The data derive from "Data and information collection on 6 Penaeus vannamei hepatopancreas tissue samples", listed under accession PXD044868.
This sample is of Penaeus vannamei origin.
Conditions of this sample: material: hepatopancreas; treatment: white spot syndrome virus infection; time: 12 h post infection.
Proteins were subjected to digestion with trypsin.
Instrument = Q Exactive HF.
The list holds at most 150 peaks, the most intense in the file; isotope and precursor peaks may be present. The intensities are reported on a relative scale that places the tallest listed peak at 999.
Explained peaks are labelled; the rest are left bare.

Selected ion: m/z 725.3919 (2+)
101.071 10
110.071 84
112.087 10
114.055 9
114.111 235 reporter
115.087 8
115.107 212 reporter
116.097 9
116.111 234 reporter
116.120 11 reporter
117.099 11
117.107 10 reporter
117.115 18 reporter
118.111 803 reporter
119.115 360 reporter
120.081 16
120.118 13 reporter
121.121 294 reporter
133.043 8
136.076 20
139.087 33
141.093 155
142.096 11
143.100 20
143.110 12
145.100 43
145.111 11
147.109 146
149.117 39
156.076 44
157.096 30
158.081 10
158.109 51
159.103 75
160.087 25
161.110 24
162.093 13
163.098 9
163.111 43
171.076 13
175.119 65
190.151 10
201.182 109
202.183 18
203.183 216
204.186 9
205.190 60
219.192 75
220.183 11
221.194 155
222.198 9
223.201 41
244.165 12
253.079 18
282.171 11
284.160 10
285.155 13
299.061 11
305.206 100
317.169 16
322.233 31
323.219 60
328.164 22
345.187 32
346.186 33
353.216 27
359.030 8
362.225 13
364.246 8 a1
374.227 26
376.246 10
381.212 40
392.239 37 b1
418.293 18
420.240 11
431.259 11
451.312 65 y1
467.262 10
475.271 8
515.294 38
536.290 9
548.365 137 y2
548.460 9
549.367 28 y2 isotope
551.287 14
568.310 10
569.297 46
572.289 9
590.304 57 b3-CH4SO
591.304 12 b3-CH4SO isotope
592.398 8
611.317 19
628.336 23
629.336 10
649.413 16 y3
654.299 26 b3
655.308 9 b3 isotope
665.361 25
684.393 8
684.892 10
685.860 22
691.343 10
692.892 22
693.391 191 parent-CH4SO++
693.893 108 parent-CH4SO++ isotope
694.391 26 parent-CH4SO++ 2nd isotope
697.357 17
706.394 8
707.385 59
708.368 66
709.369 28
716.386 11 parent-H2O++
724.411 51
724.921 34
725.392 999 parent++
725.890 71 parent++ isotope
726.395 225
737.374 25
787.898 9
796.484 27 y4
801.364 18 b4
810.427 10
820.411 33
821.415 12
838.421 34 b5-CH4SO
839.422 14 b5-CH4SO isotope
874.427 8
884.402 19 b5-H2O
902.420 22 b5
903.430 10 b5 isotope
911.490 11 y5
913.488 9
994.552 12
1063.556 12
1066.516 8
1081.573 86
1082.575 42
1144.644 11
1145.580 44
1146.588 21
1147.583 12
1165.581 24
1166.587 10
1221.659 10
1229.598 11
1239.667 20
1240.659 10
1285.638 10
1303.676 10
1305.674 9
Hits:
  [iTRAQ8plex]-SM[Oxidation]DFTPK[iTRAQ8plex] [0.75]